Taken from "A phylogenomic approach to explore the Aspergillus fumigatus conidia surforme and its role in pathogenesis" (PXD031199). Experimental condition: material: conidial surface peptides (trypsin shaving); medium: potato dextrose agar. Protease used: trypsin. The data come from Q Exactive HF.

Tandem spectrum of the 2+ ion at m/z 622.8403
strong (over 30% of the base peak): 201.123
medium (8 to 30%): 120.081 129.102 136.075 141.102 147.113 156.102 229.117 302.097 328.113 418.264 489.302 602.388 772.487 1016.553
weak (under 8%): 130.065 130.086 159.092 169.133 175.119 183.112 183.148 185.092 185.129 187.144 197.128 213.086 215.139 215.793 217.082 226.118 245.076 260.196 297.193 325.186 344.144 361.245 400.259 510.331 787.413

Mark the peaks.
y1 147.11 | y2 260.20 | y3 361.25 | y4 418.26 | y5 489.30 | y6 602.39 | y8 772.49 | y10 1016.55 | b2 229.12 | b3 344.14 | y1-18 129.10 | y1-17 130.09 | y4-18 400.26 | a2 201.12 | LA internal 185.13 | TL-28 internal 187.14 | TL-18 internal 197.13 | TL internal 215.14 | DE-28 internal 217.08 | DE internal 245.08 | DEG internal 302.10

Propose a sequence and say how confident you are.
DIDEGILAGTLK [0.99]

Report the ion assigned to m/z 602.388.
m/z: 602.388 | Ion: y6 | Description: the last 6 residues (LAGTLK), charge 1+